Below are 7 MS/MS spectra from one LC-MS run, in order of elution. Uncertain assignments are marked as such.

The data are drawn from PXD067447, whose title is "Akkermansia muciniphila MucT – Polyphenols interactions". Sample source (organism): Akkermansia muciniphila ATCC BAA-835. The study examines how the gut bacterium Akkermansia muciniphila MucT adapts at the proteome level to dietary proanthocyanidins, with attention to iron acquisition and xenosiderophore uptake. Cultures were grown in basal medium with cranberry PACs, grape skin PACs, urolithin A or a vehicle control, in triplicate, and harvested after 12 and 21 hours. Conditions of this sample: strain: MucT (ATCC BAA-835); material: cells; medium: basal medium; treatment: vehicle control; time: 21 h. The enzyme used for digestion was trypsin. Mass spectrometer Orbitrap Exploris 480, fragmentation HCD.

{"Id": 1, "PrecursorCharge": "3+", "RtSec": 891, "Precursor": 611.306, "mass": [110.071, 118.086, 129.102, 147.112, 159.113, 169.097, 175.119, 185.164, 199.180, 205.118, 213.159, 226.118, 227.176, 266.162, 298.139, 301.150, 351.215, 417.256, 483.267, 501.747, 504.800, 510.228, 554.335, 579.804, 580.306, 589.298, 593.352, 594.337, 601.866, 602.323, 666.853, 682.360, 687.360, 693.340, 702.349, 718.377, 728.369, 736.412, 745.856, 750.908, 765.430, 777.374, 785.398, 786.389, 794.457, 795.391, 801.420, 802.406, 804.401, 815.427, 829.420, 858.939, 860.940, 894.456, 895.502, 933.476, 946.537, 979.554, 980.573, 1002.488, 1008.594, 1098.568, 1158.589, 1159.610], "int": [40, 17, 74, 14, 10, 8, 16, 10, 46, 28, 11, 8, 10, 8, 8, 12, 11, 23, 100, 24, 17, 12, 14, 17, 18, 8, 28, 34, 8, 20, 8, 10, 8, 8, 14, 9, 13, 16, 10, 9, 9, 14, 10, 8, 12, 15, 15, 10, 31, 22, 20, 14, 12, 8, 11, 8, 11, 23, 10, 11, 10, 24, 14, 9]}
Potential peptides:
#1 RITENGGTPQCEEAVVK selected as M+1 0.65
Assignments: 129.102 -> y1-H2O | 147.112 -> y1 | 501.747 -> y9^2 | 728.369 -> b7 | 777.374 -> y7 | 801.420 -> a8 | 829.420 -> b8 | 1002.488 -> y9

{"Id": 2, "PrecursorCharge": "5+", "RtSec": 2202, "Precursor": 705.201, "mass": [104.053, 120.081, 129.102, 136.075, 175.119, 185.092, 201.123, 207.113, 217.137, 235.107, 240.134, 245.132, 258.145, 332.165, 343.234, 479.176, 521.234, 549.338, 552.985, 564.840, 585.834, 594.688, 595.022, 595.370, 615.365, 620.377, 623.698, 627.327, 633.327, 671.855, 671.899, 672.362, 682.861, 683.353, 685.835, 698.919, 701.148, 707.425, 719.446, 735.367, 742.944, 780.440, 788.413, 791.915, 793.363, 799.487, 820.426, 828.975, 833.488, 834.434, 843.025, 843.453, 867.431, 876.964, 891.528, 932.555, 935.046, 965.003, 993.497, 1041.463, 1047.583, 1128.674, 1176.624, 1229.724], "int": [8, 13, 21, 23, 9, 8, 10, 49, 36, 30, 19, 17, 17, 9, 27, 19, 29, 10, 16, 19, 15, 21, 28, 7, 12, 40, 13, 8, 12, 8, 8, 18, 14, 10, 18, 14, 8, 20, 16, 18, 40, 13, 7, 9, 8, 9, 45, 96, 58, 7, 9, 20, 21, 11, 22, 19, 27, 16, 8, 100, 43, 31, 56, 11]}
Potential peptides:
#1 SLTHLHHALDAC(+71.04)VLGLIPYIIPAHHNGLLRR 0.35
Assignments: 136.075 -> immonium Y | 175.119 -> y1 | 201.123 -> b2 | 552.985 -> y14^3 | 585.834 -> y10^2 | 685.835 -> b12^2 | 698.919 -> y12^2 | 735.367 -> b13^2 | 791.915 -> b14^2 | 820.426 -> b15^2 | 828.975 -> y14^2 | 876.964 -> b16^2

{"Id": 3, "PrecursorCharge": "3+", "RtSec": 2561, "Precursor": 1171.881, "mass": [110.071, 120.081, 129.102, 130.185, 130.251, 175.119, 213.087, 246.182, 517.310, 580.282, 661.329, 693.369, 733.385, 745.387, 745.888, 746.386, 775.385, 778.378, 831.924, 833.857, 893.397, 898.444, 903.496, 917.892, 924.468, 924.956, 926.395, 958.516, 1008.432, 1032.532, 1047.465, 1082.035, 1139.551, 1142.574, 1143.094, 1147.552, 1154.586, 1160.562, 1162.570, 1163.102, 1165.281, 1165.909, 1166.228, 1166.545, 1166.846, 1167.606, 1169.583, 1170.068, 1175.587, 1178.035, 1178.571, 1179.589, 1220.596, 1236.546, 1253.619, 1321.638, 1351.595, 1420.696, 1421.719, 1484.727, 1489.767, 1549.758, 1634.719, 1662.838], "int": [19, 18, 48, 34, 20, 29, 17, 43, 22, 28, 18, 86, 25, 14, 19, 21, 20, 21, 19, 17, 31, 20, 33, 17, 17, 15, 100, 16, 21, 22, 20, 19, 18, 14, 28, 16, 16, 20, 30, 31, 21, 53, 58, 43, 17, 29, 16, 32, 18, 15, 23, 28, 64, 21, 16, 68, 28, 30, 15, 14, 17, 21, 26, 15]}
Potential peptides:
#1 C(+71.04)RFNSVDDLDDSIDNALEVTGMEGITDRDVK 0.70
Assignments: 120.081 -> immonium F | 129.102 -> y1-H2O | 246.182 -> y2 | 517.310 -> y4 | 661.329 -> y12^2 | 733.385 -> y6 | 775.385 -> y14^2 | 778.378 -> b6 | 831.924 -> y15^2 | 833.857 -> b14^2 | 893.397 -> b7 | 903.496 -> y8 | 917.892 -> b16-NH3^2 | 924.468 -> y17^2 | 926.395 -> b16^2 | 1008.432 -> b8 | 1032.532 -> y9 | 1047.465 -> b18^2 | 1082.035 -> y20^2 | 1139.551 -> y21^2 | 1220.596 -> y11 | 1236.546 -> b10 | 1253.619 -> y23^2 | 1321.638 -> y12 | 1420.696 -> y13 | 1549.758 -> y14 | 1634.719 -> b29^2 | 1662.838 -> y15

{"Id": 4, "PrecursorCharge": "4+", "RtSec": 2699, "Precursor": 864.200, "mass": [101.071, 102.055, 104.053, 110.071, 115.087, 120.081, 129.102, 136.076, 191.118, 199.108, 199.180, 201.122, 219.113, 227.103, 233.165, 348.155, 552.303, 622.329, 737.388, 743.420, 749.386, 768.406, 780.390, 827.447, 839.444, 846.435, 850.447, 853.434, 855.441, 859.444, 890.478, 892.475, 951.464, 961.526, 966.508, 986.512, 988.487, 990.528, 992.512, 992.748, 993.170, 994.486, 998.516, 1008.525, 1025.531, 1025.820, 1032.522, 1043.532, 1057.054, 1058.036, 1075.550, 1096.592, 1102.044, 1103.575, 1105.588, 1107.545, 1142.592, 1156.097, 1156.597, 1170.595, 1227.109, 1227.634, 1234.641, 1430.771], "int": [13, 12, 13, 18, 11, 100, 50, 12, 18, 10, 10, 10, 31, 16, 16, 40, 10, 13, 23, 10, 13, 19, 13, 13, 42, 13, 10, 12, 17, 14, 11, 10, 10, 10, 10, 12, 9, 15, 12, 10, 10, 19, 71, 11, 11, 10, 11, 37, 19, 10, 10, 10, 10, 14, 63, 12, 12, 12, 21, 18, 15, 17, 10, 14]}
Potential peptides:
#1 HIQLFEAFGVTPPVFAHMPLILNQDGSKMSK selected as M+1 0.90
Matched intensity: 56%
Bond coverage: 11 of 30
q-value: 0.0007
Species: Akkermansia muciniphila
Order taken from the database: H1-Q3, L4-E6, V14-M18, P19-I21, L22-K31
Assignments: 101.071 -> immonium Q | 102.055 -> immonium E | 104.053 -> immonium M | 110.071 -> immonium H | 120.081 -> immonium F | 129.102 -> y1-H2O | 191.118 -> internal-AF-CO | 199.108 -> internal-TP | 201.122 -> internal-VT | 219.113 -> internal-AF | 348.155 -> internal-FEA | 622.329 -> b11^2 | 737.388 -> y20^3 | 768.406 -> b6 | 839.444 -> b7 | 859.444 -> parent-H2O^4 | 986.512 -> b8 | 1008.525 -> y18^2 | 1025.531 -> y28^3 | 1043.532 -> b9 | 1057.054 -> y19^2 | 1105.588 -> y20^2 | 1107.545 -> y10 | 1142.592 -> b10 | 1156.097 -> y21^2 | 1156.597 -> y21^2+i | 1430.771 -> y13

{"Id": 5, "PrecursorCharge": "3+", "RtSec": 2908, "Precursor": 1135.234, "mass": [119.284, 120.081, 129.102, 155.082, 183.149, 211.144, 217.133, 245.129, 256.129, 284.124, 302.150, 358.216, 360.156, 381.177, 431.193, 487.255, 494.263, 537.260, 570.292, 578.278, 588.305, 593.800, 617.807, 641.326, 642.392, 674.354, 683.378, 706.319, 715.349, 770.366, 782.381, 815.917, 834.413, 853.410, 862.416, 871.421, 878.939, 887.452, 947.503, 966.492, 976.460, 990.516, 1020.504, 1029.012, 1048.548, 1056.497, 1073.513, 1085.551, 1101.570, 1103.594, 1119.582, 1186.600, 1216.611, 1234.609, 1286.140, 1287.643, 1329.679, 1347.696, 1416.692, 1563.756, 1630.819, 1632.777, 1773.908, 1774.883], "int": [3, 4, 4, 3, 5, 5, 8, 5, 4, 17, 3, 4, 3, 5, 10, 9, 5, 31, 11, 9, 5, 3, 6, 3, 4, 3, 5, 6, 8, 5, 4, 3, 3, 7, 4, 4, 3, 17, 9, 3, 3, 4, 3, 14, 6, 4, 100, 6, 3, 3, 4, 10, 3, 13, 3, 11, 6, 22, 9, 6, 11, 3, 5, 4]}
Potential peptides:
#1 (+26.02)-AFGEFQKLTADLPGEPLFETIPNFHNTTSR 0.75
Assignments: 120.081 -> immonium F | 155.082 -> internal-PG | 183.149 -> internal-LP-CO | 211.144 -> internal-LP | 217.133 -> a2 | 245.129 -> b2 | 284.124 -> internal-PGE | 302.150 -> b3 | 381.177 -> internal-PGEP | 431.193 -> b4 | 487.255 -> internal-EPLF | 494.263 -> internal-PGEPL | 537.260 -> y9^2 | 588.305 -> internal-PLFET | 593.800 -> y10^2 | 617.807 -> b11^2 | 641.326 -> internal-PGEPLF | 674.354 -> b12^2 | 706.319 -> b6 | 715.349 -> y6 | 782.381 -> y13^2 | 815.917 -> b15^2 | 834.413 -> b7 | 862.416 -> y7 | 878.939 -> y15-NH3^2 | 887.452 -> y15^2 | 947.503 -> b8 | 976.460 -> y8 | 1020.504 -> y18-NH3^2 | 1029.012 -> y18^2 | 1048.548 -> b9 | 1056.497 -> y9-NH3 | 1073.513 -> y9 | 1085.551 -> y19^2 | 1101.570 -> b10-H2O | 1119.582 -> b10 | 1186.600 -> y10 | 1216.611 -> b11-H2O | 1234.609 -> b11 | 1287.643 -> y11 | 1329.679 -> b12-H2O | 1347.696 -> b12 | 1416.692 -> y12 | 1563.756 -> y13 | 1630.819 -> b15 | 1773.908 -> y15

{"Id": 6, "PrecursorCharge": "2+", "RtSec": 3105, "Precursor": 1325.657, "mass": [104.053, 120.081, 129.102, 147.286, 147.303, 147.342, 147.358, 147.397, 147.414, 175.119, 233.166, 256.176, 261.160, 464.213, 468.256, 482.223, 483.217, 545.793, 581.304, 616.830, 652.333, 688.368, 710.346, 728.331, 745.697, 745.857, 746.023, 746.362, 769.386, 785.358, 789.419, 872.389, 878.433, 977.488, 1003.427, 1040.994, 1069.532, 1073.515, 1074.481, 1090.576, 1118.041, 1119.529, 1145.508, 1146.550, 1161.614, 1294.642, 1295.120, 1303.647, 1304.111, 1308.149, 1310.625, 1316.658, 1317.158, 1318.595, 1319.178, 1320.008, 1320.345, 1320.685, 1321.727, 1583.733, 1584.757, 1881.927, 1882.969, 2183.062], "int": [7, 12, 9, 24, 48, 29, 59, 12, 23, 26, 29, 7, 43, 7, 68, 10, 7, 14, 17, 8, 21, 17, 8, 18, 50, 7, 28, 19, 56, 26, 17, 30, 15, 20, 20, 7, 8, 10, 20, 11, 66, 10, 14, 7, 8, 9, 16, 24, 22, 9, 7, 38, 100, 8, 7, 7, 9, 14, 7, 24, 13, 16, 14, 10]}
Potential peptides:
#1 RVPDVSDTNFMVQ(+0.98)IMGQLGASVER 0.25
#2 RVPDVSDTNFMVQIMGQ(+0.98)LGASVER 0.15
These differ only in where the modification sits.
Assignments (top candidate): 104.053 -> immonium M | 120.081 -> immonium F | 175.119 -> y1 | 256.176 -> b2 | 468.256 -> b4 | 745.857 -> b13^2 | 769.386 -> b7 | 1316.658 -> parent-H2O^2 | 1317.158 -> parent-NH3^2 | 1881.927 -> y17 | 2183.062 -> y20

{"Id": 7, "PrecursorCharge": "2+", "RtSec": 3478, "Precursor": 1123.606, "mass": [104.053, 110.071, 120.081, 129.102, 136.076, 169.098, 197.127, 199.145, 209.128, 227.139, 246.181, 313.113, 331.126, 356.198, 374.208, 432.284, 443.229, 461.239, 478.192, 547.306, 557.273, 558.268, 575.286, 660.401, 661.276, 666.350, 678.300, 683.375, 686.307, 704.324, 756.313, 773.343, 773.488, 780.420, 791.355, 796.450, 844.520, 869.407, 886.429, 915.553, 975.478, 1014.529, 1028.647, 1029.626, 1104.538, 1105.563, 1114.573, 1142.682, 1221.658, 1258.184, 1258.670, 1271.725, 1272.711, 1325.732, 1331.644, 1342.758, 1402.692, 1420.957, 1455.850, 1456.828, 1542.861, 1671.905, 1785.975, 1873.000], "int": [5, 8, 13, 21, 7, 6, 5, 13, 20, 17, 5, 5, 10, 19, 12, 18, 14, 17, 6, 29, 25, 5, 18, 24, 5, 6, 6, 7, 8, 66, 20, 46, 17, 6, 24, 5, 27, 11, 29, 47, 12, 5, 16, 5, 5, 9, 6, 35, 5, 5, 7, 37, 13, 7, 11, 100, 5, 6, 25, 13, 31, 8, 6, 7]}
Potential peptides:
#1 (+26.02)-LSFSNESIAENIAALIDSVVK 0.85
Matched intensity: 84%
Bond coverage: 17 of 20
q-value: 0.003
Species: Akkermansia muciniphila
Order taken from the database: L1-S2, S18-V19, V20-K21
Assignments: 120.081 -> immonium F | 129.102 -> y1-H2O | 199.145 -> a2 | 209.128 -> b2-H2O | 227.139 -> b2 | 246.181 -> y2 | 313.113 -> internal-SNE-H2O | 331.126 -> internal-SNE | 356.198 -> b3-H2O | 374.208 -> b3 | 432.284 -> y4 | 443.229 -> b4-H2O | 461.239 -> b4 | 478.192 -> internal-FSNE | 547.306 -> y5 | 557.273 -> b5-H2O | 575.286 -> b5 | 660.401 -> y6 | 686.307 -> b6-H2O | 704.324 -> b6 | 773.343 -> b7-H2O | 773.488 -> y7 | 791.355 -> b7 | 844.520 -> y8 | 886.429 -> b8-H2O | 915.553 -> y9 | 975.478 -> b9 | 1028.647 -> y10 | 1104.538 -> b10 | 1114.573 -> parent-H2O^2 | 1142.682 -> y11 | 1271.725 -> y12 | 1325.732 -> y13-NH3 | 1331.644 -> b12 | 1342.758 -> y13 | 1402.692 -> b13 | 1455.850 -> y14 | 1542.861 -> y15 | 1671.905 -> y16 | 1785.975 -> y17 | 1873.000 -> y18